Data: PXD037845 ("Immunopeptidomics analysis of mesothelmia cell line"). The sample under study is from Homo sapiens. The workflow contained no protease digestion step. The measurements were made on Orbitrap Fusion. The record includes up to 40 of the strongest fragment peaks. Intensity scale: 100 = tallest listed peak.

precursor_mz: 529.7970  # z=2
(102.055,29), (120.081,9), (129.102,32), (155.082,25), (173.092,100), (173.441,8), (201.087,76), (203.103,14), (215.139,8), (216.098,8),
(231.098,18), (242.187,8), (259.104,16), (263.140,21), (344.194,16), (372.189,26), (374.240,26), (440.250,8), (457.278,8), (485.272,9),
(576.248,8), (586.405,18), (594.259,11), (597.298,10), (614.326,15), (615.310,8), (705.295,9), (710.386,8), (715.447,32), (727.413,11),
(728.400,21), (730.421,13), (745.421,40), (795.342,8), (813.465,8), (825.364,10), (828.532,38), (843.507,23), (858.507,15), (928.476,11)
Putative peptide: AEIGSNIKNL 0.90
Monoisotopic mass: 1057.5768 Da; Bond coverage: 3 of 9; Protein: Vacuolar protein sorting-associated protein 45 (VPS45, Q9NRW7); Protein's organism: Homo sapiens; Precursor neutral mass: 1057.579 Da; Residues the ladder does not order: A1-E2, G4-I7, K8-L10
Assignments: imm E = 102.055, a2 = 173.092, b2 = 201.087, internal GSN = 259.104, internal IGSN = 372.189, y3 = 374.240, y9-18^2 = 485.272, y7-18 = 727.413, y7-17 = 728.400, y7 = 745.421, y8 = 858.507